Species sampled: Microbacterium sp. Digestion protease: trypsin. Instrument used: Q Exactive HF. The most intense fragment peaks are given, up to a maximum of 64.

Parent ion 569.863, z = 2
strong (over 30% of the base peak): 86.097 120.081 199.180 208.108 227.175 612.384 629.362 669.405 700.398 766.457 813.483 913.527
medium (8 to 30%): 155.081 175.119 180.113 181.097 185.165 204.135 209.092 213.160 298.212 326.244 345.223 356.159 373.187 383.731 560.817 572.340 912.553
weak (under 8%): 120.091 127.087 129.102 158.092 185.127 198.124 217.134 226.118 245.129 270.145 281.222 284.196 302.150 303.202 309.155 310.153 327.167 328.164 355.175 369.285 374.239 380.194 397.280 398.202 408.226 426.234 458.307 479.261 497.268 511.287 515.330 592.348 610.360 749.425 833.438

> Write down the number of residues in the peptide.
It contains 12 residues.

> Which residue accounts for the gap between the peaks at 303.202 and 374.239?
Taking the difference yields 71.037, in agreement with alanine (A), residue mass 71.037.

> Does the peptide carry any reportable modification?
No modifications to list.

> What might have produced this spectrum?
LLVLAGPTAVGK
How sure: 98%

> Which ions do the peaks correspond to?
204.135: y2 +GK, 303.202: y3 +V, 374.239: y4 +A, 572.340: y6 +PT, 629.362: y7 +G, 700.398: y8 +A, 813.483: y9 +L, 912.553: y10 +V, 227.175: b2 +LL, 326.244: b3 +V, 129.102: y1-H2O, 199.180: a2, 127.087: internal GP-CO, 155.081: internal GP, 185.127: internal LA, 185.165: internal LV-CO, 213.160: internal LV, 270.145: internal PTA, 284.196: internal VLA, 327.167: internal AGPT, 397.280: internal LVLA, 426.234: internal PTAVG, 86.097: Imm-L/I
Probable co-eluting peptide: QPFPGPGLGIR, 2+, precursor 569.82. Ions: 175.119: y1, 226.118: b2, 345.223: y3, 373.187: b3, 458.307: y4, 515.330: y5, 612.384: y6, 669.405: y7, 766.457: y8, 913.527: y9